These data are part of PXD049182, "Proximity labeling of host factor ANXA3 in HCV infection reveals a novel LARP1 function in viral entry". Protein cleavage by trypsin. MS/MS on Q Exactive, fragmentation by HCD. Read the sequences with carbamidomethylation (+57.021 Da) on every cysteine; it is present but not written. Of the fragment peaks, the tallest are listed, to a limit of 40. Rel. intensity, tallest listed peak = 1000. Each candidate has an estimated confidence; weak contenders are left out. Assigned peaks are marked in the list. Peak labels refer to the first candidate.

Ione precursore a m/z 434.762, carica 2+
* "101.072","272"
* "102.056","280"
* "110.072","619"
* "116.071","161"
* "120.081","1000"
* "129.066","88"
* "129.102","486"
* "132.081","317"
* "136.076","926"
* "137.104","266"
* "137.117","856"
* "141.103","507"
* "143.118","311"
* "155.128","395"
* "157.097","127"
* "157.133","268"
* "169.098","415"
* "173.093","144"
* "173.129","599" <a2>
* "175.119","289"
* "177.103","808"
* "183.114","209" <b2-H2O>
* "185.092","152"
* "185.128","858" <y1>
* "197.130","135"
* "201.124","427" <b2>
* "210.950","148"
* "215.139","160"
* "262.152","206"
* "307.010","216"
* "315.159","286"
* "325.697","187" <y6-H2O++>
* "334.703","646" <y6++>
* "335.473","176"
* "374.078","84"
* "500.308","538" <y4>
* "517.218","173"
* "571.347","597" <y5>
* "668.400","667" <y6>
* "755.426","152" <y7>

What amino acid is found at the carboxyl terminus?
Arginine, written R.

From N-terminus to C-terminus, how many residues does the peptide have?
It contains 8 residues.

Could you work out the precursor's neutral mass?
Taking the proton mass 1.00728 off the m/z and then multiplying by 2 gives 867.509 Da.

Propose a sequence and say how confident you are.
ISPATTLR[+10.0083]
Reliability: 0.99
Alternative assignments: n/a

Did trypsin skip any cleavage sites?
Count: 0.

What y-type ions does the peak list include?
y1, y4, y5, y6 and y7.